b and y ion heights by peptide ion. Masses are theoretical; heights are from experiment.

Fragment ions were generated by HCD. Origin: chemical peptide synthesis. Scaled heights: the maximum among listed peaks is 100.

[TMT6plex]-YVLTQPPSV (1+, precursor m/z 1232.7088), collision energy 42
	205.118 <5%> <y2>
	302.171 <19%> <y3>
	393.234 <100%> <b1>
	399.224 <15%> <y4>
	492.302 <67%> <b2>
	605.386 <34%> <b3>
	706.434 <10%> <b4>
	834.492 <2%> <b5>

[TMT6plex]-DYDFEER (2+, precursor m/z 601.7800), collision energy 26
	175.119 <41%> <y1>
	304.162 <100%> <y2>
	345.197 <16%> <b1>
	433.204 <1%> <y3>
	508.260 <4%> <b2>
	580.273 <78%> <y4>
	623.287 <93%> <b3>
	695.299 <3%> <y5>
	770.356 <19%> <b4>
	858.363 <17%> <y6>
	899.398 <88%> <b5>
	1028.441 <30%> <b6>

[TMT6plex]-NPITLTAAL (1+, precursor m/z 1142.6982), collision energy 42
	203.139 <1%> <y2>
	344.213 <100%> <b1>
	441.266 <38%> <b2>
	554.350 <23%> <b3>
	655.398 <18%> <b4>
	768.482 <3%> <b5>
	869.529 <2%> <b6>

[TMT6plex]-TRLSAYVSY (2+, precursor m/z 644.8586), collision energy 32
	182.081 <39%> <y1>
	269.113 <65%> <y2>
	331.218 <1%> <b1>
	344.221 <5%> <b4^2>
	368.182 <2%> <y3>
	379.740 <14%> <b5^2>
	461.271 <96%> <b6^2>
	487.319 <4%> <b2>
	510.806 <100%> <b7^2>
	554.322 <91%> <b8^2>
	687.435 <2%> <b4>
	758.472 <14%> <b5>
	921.536 <64%> <b6>
	958.499 <3%> <y8>
	1020.604 <41%> <b7>
	1107.636 <12%> <b8>

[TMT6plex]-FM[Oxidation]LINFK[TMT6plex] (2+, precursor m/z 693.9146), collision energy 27
	376.276 <48%> <y1>
	377.239 <68%> <b1>
	523.344 <32%> <y2>
	524.274 <22%> <b2>
	637.387 <100%> <y3>
	750.442 <75%> <b4>
	863.555 <27%> <y5>
	864.485 <24%> <b5>
	1010.591 <29%> <y6>
	1011.553 <19%> <b6>

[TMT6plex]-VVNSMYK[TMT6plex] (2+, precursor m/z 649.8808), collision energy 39
	329.239 <100%> <b1>
	376.276 <54%> <y1>
	428.307 <45%> <b2>
	539.339 <42%> <y2>
	542.350 <30%> <b3>
	629.382 <32%> <b4>
	670.380 <20%> <y3>
	757.412 <26%> <y4>
	760.422 <24%> <b5>
	871.455 <38%> <y5>
	923.486 <15%> <b6>
	970.523 <61%> <y6>

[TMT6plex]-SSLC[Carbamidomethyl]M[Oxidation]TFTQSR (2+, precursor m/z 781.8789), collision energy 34
	175.119 <100%> <y1>
	262.151 <26%> <y2>
	317.202 <94%> <b1>
	390.210 <29%> <y3>
	404.234 <74%> <b2>
	491.257 <23%> <y4>
	517.318 <77%> <b3>
	638.326 <58%> <y5>
	677.349 <68%> <b4>
	739.373 <39%> <y6>
	824.384 <16%> <b5>
	925.432 <16%> <b6>
	1046.439 <6%> <y8>
	1072.500 <13%> <b7>
	1173.548 <6%> <b8>
	1246.555 <6%> <y10>

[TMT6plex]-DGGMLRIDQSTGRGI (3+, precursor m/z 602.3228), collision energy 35
	132.102 <4%> <y1>
	189.123 <8%> <y2>
	345.197 <12%> <b1>
	402.246 <4%> <y4>
	430.237 <19%> <b6^2>
	459.240 <8%> <b3>
	503.294 <5%> <y5>
	544.292 <100%> <b8^2>
	551.802 <2%> <y10^2>
	590.281 <26%> <b4>
	608.321 <10%> <b9^2>
	651.837 <7%> <b10^2>
	702.361 <14%> <b11^2>
	703.365 <11%> <b5>
	718.384 <48%> <y7>
	730.872 <43%> <b12^2>
	833.411 <16%> <y8>
	946.495 <10%> <y9>

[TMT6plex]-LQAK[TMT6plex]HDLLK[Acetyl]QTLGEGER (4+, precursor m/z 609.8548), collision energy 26
	175.119 <4%> <y1>
	330.669 <5%> <y6^2>
	346.227 <1%> <b5^3>
	361.183 <10%> <y3>
	381.193 <4%> <y7^2>
	384.569 <23%> <b6^3>
	422.264 <31%> <b7^3>
	445.222 <4%> <y8^2>
	450.308 <3%> <b4^2>
	459.959 <27%> <b8^3>
	490.226 <8%> <y4>
	516.661 <100%> <b9^3>
	518.837 <9%> <b5^2>
	530.275 <13%> <y9^2>
	547.247 <82%> <y5>
	559.347 <83%> <b10^3>
	576.351 <18%> <b6^2>
	586.817 <5%> <y10^2>
	593.029 <54%> <b11^3>
	630.724 <12%> <b12^3>
	632.893 <18%> <b7^2>
	643.359 <1%> <y11^2>
	649.731 <7%> <b13^3>
	660.331 <35%> <y6>
	689.435 <35%> <b8^2>
	692.745 <5%> <b14^3>
	761.379 <40%> <y7>
	774.487 <24%> <b9^2>
	838.517 <9%> <b10^2>
	889.040 <4%> <b11^2>
	889.437 <28%> <y8>
	1059.543 <8%> <y9>
	1172.627 <3%> <y10>